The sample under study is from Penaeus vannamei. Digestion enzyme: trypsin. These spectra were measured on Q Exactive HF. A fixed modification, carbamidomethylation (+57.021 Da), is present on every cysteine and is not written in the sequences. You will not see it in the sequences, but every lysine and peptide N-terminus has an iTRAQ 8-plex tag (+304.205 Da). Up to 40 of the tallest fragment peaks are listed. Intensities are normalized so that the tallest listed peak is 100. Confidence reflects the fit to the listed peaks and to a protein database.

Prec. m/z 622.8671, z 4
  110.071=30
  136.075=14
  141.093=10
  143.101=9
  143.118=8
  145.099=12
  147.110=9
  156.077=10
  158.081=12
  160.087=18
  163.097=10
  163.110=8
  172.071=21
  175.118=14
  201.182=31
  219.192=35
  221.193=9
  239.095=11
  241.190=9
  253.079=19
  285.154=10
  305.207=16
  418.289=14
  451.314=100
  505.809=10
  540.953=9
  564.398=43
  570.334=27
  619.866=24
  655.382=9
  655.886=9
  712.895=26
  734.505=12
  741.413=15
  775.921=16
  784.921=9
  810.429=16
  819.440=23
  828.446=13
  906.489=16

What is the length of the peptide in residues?
It contains 17 residues.

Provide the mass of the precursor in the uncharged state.
In daltons, 2487.439, from (m/z − 1.00728) × 4.

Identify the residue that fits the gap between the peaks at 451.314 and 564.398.
The gap equals 113.084 and corresponds to leucine or isoleucine (L/I), which has a residue mass of 113.084.

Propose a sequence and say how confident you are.
RWILHEVADGSSVGIIK (0.99)

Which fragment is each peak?
immonium H 110.071
y1 451.314
b5²⁺ 505.809
y2 564.398
b6²⁺ 570.334
b7²⁺ 619.866
b8²⁺ 655.382
b8²⁺ iso1 655.886
b9²⁺ 712.895
y4 734.505
b10²⁺ 741.413
b11-H2O²⁺ 775.921
b11²⁺ 784.921
b12-H2O²⁺ 819.440
b12²⁺ 828.446
b14²⁺ 906.489